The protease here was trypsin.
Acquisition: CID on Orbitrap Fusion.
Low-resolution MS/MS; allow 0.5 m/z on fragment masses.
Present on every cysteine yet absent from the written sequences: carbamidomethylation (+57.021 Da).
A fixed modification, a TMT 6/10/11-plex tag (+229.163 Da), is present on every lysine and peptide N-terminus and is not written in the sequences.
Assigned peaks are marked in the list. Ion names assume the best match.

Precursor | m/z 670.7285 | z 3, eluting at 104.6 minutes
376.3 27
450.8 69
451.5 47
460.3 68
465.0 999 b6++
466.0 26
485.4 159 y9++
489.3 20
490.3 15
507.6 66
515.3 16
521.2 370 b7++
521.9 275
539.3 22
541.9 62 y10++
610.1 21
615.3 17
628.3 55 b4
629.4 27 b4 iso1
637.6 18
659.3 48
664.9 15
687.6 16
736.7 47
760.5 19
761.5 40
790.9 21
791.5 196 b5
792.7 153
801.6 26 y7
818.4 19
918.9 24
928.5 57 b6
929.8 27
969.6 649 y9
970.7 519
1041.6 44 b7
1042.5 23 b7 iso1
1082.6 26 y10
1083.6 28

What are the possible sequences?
{"TLALYHIPANQTLGLR": "near certain"}

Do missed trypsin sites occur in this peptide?
Zero.

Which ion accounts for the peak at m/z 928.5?
The peak at m/z 928.5 is the ion b6, which here means the first 6 residues (TLALYH), charge 1+.

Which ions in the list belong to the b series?
b4, b5, b6 and b7.